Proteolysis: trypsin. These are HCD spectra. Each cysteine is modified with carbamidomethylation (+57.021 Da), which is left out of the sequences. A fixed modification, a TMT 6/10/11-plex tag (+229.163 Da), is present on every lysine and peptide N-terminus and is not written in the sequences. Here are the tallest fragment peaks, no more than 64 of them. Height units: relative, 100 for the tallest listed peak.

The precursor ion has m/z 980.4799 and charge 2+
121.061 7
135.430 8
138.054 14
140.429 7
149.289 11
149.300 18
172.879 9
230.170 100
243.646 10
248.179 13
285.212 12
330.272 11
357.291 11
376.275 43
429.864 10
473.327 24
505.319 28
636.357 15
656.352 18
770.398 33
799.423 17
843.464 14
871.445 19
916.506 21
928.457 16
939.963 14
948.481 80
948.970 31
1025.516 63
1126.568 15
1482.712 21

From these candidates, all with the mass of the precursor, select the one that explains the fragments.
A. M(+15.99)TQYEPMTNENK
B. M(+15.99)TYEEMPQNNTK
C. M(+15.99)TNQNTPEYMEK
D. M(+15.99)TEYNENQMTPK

Candidate C.

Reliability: almost certain, 99%
Labelled peaks:
  230.17 whole tag
  948.48 precursor-CH4SO 2+
  1025.52 y(6)
  376.28 y(1)
  770.40 b(5)-CH4SO
  505.32 y(2)
  1482.71 y(10)
  871.45 b(6)-CH4SO
  656.35 b(4)-CH4SO
  799.42 y(4)
  928.46 y(5)
  636.36 y(3)
  1126.57 y(7)